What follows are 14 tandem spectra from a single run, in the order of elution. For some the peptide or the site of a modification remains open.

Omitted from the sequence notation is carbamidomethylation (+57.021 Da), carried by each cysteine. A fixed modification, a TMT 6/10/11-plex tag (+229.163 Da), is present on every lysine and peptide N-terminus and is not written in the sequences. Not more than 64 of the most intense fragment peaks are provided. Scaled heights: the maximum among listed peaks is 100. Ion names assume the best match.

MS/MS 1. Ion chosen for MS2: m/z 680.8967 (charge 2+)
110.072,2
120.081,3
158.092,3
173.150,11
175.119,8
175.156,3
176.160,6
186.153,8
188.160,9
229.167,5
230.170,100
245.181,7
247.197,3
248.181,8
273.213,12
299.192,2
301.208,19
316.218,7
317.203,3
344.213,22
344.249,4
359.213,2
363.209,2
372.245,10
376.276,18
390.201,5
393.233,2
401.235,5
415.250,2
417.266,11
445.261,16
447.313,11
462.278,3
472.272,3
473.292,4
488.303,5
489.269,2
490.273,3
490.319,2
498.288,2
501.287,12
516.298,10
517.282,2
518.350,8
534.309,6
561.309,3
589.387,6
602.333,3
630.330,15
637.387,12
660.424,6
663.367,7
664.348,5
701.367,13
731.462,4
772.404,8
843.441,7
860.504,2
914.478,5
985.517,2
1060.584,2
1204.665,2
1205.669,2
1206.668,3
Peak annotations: 376.276: y1+ +K | 447.313: y2+ +A | 518.350: y3+ +A | 589.387: y4+ +A | 660.424: y5+ +A | 731.462: y6+ +A | 860.504: y7+ +E | 1060.584: y9+ +AE | 301.208: b1+ +A | 372.245: b2+ +A | 501.287: b3+ +E | 630.330: b4+ +E | 701.367: b5+ +A | 772.404: b6+ +A | 843.441: b7+ +A | 914.478: b8+ +A | 985.517: b9+ +A | 273.213: a1+ | 344.249: a2+ | 473.292: a3+ | 602.333: a4+ | 230.170: whole tag
Shortlist:
1) AAEEAAAAAK (0.98)
Calculated mass: 1359.7764 Da | Matched intensity: 55% | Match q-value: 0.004

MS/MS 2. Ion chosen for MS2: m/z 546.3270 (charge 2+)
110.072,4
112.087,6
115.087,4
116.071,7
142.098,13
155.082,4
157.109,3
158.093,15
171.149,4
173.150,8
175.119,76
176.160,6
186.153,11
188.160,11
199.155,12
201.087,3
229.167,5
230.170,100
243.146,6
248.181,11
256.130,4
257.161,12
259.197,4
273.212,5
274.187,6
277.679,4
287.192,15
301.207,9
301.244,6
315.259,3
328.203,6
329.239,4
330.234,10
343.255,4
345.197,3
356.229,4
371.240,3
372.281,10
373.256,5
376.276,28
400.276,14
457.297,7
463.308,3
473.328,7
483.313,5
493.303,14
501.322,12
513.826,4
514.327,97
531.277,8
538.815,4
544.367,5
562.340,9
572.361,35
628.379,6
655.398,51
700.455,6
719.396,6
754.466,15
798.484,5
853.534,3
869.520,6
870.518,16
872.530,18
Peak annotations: 175.119: y1+ +R | 274.187: y2+ +V | 373.256: y3+ +V | 287.192: b1+ +G | 400.276: b2+ +L | 501.322: b3+ +T | 572.361: b4+ +A | 719.396: b5+ +M[Oxidation] | 157.109: y1-H2O+ | 158.093: y1-NH3+ | 257.161: y2-NH3+ | 356.229: y3-NH3+ | 628.379: y6-CH4SO+ | 483.313: b3-H2O+ | 655.398: b5-CH4SO+ | 754.466: b6-CH4SO+ | 853.534: b7-CH4SO+ | 259.197: a1+ | 372.281: a2+ | 473.328: a3+ | 544.367: a4+ | 514.327: precursor-CH4SO++ | 112.087: R-NH3 immonium | 230.170: whole tag
Shortlist:
1) GLTAM[Oxidation]VVR (0.95)
Calculated mass: 1090.6372 Da | Matched intensity: 63% | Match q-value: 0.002

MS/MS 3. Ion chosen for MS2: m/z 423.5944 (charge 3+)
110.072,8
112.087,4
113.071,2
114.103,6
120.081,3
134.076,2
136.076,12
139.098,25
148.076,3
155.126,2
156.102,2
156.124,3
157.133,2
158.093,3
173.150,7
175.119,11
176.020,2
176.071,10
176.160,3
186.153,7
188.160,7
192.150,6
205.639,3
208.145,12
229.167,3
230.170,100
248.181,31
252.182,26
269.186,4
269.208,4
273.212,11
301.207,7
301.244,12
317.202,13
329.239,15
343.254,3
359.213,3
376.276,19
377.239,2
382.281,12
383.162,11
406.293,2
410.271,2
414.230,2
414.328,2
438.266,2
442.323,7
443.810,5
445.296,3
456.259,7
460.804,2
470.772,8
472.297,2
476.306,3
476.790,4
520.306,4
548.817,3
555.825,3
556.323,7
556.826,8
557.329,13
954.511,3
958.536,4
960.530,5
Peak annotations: no ion series assigned
Shortlist: unknown

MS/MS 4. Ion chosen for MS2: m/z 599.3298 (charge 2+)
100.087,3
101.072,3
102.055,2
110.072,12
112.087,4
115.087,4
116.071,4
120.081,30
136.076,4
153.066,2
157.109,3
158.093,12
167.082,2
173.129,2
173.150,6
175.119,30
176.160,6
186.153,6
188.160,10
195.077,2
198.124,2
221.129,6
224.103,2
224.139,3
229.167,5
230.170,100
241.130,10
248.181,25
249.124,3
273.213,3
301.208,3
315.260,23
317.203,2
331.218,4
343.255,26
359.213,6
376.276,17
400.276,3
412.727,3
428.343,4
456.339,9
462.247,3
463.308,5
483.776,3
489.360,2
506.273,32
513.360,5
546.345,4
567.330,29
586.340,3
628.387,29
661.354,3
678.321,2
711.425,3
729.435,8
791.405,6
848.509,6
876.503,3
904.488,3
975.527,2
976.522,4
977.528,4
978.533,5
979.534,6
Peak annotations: 175.119: y1+ +R | 343.255: b1+ +I | 456.339: b2+ +I | 513.360: b3+ +G | 628.387: b4+ +D | 729.435: b5+ +T | 876.503: b6+ +F | 157.109: y1-H2O+ | 158.093: y1-NH3+ | 506.273: y4-CH4SO+ | 678.321: y6-CH4SO+ | 791.405: y7-CH4SO+ | 711.425: b5-H2O+ | 315.260: a1+ | 428.343: a2+ | 848.509: a6+ | 567.330: precursor-CH4SO++ | 112.087: R-NH3 immonium | 120.081: F immonium | 230.170: whole tag
Shortlist:
1) IIGDTFM[Oxidation]R (0.90)
Calculated mass: 1196.6426 Da | Matched intensity: 63% | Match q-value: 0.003

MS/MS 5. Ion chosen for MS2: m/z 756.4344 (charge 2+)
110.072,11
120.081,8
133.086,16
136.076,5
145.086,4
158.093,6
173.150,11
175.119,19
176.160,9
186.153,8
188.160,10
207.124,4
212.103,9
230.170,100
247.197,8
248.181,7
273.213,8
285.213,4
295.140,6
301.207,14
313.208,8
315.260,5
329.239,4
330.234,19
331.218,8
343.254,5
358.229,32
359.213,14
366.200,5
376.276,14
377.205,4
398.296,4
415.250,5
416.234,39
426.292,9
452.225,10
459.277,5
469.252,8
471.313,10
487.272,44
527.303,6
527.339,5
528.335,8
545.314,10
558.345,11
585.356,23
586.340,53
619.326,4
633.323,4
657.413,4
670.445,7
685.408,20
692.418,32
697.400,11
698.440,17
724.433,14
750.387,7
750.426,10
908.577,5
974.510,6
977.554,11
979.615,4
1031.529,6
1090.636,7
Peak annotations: 175.119: y1+ +R | 358.229: b1+ +Q | 471.313: b2+ +L | 528.335: b3+ +G | 585.356: b4+ +G | 698.440: b5+ +L | 908.577: b7+ +PL | 979.615: b8+ +A | 158.093: y1-NH3+ | 469.252: y4-CH4SO+ | 750.426: y7-CH4SO+ | 977.554: y10-CH4SO+ | 1090.636: y11-CH4SO+ | 330.234: a1+ | 670.445: a5+ | 724.433: precursor-CH4SO++ | 230.170: whole tag
Shortlist:
1) QLGGLPLAPNM[Oxidation]R (0.85)
2) other (0.15)
Calculated mass: 1510.8493 Da | Matched intensity: 37% | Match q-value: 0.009

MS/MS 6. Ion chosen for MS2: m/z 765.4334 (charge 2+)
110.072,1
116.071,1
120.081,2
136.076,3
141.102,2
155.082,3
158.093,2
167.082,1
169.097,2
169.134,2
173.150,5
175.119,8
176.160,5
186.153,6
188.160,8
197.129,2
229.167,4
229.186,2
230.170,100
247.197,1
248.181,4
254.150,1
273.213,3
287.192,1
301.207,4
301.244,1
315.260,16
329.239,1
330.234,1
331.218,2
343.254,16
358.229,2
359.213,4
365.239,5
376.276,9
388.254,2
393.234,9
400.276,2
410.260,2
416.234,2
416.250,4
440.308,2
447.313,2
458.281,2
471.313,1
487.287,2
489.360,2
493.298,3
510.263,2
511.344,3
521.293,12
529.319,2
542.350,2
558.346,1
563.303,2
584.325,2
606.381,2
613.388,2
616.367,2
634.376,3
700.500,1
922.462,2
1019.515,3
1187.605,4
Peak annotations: 175.119: y1+ +R | 922.462: y8+ | 1019.515: y9+ +P | 510.263: y9++ | 1187.605: y11+ +PA | 343.254: b1+ +L | 440.308: b2+ +P | 511.344: b3+ +A | 158.093: y1-NH3+ | 315.260: a1+ | 136.076: Y immonium | 230.170: whole tag
Shortlist:
1) LPAPPGTSLYER (0.55)
2) other (0.45)

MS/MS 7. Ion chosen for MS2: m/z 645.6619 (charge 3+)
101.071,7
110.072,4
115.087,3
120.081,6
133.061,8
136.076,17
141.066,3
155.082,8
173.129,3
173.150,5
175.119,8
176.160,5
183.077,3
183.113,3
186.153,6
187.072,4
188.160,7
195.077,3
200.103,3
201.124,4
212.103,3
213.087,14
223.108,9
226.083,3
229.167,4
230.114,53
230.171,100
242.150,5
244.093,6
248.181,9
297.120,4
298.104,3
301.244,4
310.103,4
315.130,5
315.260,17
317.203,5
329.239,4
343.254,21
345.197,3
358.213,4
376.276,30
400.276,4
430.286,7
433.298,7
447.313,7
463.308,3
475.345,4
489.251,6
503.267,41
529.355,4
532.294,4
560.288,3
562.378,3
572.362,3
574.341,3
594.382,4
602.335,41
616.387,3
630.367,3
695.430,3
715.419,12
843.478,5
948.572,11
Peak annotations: no ion series assigned
Shortlist: not identified

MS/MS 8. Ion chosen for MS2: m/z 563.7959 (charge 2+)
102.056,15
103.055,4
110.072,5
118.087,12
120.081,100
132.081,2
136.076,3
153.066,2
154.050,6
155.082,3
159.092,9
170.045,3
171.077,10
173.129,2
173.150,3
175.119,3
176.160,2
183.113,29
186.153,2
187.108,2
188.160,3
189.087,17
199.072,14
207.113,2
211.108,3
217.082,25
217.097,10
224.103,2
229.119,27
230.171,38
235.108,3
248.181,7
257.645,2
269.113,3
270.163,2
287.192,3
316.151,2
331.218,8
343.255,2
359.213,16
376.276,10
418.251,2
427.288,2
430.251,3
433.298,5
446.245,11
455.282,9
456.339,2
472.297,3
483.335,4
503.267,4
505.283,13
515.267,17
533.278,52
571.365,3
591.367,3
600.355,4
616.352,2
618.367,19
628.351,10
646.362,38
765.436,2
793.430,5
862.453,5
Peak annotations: 118.087: y1+ +V | 359.213: b1+ +E | 446.245: b2+ +S | 533.278: b3+ +S | 646.362: b4+ +L | 793.430: b5+ +F | 229.119: y2-H2O+ | 316.151: y3-H2O+ | 515.267: b3-H2O+ | 628.351: b4-H2O+ | 862.453: b6-H2O+ | 331.218: a1+ | 418.251: a2+ | 505.283: a3+ | 618.367: a4+ | 765.436: a5+ | 189.087: int(SE-CO) | 199.072: int(SE-H2O) | 207.113: int(FS-CO) | 217.082: int(SE) | 217.097: int(FS-H2O) | 235.108: int(FS) | 102.056: E immonium | 120.081: F immonium | 230.171: whole tag
Shortlist:
1) ESSLFSEV (0.85)
2) other (0.15)
Calculated mass: 1125.5757 Da | Matched intensity: 73% | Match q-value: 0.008

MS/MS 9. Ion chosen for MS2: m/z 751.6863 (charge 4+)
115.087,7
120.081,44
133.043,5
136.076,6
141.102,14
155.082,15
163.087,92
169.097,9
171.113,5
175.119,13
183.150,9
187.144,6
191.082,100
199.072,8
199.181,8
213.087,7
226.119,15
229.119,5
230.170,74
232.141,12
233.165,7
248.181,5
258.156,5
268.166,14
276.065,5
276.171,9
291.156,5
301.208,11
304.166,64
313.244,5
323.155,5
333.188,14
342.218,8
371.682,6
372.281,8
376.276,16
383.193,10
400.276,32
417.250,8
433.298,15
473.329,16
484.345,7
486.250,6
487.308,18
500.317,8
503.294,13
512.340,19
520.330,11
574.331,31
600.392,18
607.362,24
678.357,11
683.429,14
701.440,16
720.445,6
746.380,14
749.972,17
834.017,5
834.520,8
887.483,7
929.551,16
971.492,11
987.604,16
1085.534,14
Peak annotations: no ion series assigned
Shortlist: no reliable match

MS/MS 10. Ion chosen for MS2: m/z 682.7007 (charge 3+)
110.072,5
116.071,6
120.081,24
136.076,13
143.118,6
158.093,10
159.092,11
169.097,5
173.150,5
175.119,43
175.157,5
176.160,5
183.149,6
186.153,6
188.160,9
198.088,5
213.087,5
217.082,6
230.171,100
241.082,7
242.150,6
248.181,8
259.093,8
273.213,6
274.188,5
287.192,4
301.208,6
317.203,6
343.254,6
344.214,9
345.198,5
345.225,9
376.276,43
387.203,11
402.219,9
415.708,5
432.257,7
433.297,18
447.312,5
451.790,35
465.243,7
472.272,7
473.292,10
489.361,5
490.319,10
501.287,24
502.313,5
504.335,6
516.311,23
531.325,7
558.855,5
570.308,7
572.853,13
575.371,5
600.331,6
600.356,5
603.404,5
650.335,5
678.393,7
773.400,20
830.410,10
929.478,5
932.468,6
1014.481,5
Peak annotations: 376.276: y1+ +K | 433.297: y2+ +G | 504.335: y3+ +A | 575.371: y4+ +A | 773.400: y14++ | 501.287: b3+ +EAA | 830.410: b6+ +EEA | 929.478: b7+ +V | 600.331: y11-NH3++ | 473.292: a3+ | 230.171: whole tag
Shortlist:
1) EAAEEAVEEAAAAAAGK (0.85)
2) DGVSQGLAGVSEELEAVR at M+1 (0.10)
More than one sequence is compatible with the scan.
Calculated mass: 2045.0683 Da | Matched intensity: 35% | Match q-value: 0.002

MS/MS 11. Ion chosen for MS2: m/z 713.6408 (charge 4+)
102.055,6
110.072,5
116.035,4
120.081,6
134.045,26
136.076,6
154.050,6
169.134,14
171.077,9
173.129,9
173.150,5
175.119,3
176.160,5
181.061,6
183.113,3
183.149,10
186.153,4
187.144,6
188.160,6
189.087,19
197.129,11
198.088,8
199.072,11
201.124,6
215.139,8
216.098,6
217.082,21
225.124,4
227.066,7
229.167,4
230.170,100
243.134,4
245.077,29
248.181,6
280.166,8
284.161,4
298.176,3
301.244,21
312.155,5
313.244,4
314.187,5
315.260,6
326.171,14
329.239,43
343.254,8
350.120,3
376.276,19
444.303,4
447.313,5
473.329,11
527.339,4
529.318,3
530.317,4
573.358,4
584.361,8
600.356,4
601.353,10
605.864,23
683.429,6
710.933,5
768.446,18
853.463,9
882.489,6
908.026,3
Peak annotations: 134.045: y1+ +D | 350.120: y3+ +SE | 329.239: b1+ +V | 527.339: b3+ +PT | 584.361: b4+ +G | 853.463: b7+ +PGD | 605.864: b8++ +K | 710.933: b10++ +PI | 768.446: b11++ +D | 116.035: y1-H2O+ | 245.077: y2-H2O+ | 908.026: b14-H2O++ | 301.244: a1+ | 280.166: int(PVT-H2O) | 298.176: int(PVT) | 312.155: int(DPV) | 326.171: int(PID) | 530.317: int(GDK) | 683.429: int(DKPI) | 102.055: E immonium | 230.170: whole tag
Shortlist:
1) VPTGPGDKPIDPVTVNTIEISED (0.90)
Calculated mass: 2850.5268 Da | Matched intensity: 52% | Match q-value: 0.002

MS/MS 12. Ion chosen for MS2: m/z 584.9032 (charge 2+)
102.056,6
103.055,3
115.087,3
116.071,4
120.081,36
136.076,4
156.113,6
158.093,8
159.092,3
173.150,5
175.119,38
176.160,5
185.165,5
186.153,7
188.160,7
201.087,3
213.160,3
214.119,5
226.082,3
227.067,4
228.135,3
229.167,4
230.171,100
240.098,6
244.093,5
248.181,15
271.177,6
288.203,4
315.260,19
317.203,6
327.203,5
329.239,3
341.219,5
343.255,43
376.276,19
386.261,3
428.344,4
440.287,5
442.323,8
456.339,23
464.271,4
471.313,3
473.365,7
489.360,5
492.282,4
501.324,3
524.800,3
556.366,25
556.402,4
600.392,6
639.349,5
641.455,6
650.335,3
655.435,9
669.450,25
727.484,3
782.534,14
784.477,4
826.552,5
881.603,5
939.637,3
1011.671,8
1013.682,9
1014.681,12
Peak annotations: 175.119: y1+ +R | 288.203: y2+ +I | 727.484: y6+ | 826.552: y7+ +V | 343.255: b1+ +L | 442.323: b2+ +V | 556.366: b3+ +N | 669.450: b4+ +L | 782.534: b5+ +L | 881.603: b6+ +V | 158.093: y1-NH3+ | 271.177: y2-NH3+ | 315.260: a1+ | 641.455: a4+ | 327.203: int(VNL) | 341.219: int(NLL) | 440.287: int(VNLL) | 230.171: whole tag
Shortlist:
1) LVNLLVIR (0.95)
Calculated mass: 1167.7906 Da | Matched intensity: 53% | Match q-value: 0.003

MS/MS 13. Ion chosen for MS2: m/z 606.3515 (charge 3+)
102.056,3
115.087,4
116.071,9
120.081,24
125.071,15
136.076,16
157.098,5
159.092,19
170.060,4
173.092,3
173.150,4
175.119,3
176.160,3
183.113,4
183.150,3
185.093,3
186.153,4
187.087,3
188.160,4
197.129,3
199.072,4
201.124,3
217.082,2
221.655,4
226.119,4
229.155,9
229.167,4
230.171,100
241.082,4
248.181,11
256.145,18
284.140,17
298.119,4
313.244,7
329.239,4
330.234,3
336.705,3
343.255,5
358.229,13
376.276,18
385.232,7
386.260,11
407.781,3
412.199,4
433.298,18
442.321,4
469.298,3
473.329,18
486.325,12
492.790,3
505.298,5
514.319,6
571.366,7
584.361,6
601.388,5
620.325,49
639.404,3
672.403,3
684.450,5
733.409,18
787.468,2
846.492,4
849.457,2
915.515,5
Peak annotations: 116.071: y1+ +P | 473.329: y2+ +K | 601.388: y3+ +Q | 787.468: y4+ +W | 358.229: b1+ +Q | 505.298: b2+ +F | 620.325: b3+ +D | 733.409: b4+ +L | 846.492: b5+ +L | 584.361: y3-NH3+ | 915.515: b6-H2O+ | 330.234: a1+ | 412.199: int(PWQ) | 672.403: int(WQK) | 120.081: F immonium | 159.092: W immonium | 230.171: whole tag
Shortlist:
1) QFDLLSPWQKP (0.99)
Calculated mass: 1816.0289 Da | Matched intensity: 50% | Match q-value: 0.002

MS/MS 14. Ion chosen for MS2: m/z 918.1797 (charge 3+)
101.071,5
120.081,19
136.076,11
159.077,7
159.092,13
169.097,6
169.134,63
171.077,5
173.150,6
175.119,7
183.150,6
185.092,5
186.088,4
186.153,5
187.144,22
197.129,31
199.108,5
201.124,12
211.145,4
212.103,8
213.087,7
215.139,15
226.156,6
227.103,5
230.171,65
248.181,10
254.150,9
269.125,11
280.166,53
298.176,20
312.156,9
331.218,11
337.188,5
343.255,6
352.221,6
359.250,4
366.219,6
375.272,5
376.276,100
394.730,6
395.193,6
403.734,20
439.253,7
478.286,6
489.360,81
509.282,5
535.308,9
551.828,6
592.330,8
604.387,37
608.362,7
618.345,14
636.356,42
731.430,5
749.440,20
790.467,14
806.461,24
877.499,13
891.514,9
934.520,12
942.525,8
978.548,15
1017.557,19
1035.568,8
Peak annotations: no ion series assigned
Shortlist: not identified

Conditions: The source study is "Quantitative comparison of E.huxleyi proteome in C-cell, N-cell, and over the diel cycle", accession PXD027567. The sample is from Emiliania huxleyi. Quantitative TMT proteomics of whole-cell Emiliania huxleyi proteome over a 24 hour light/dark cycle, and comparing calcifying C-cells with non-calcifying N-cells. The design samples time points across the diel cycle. Peptides were generated by digestion with trypsin. Data were collected with HCD fragmentation on Q Exactive HF.